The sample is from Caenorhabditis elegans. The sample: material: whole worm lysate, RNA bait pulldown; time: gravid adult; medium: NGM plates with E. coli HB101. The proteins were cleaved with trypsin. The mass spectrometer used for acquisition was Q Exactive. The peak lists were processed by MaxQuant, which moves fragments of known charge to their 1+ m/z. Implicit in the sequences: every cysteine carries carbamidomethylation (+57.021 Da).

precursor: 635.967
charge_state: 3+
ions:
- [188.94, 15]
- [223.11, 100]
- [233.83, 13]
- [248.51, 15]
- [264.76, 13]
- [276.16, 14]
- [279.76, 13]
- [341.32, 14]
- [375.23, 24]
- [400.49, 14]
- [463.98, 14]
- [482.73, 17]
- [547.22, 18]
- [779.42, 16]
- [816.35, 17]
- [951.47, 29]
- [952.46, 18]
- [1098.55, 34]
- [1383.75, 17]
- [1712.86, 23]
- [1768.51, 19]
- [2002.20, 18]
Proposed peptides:
- SYSEAQAAFGDGSLFVEK (confidence 90%)
Elemental formula: C85H124N20O30
Calculated mass: 1904.8792 Da
Matched intensity: 46%
Organism: Caenorhabditis elegans
Measured neutral mass: 1904.879 Da
Stretches of unproven order: S1-A8, G10-D11, G12-F15, E17-K18
Labelled peaks: 276.16 = y2, 375.23 = y3, 779.42 = y7, 951.47 = y9, 1098.55 = y10, 223.11 = a2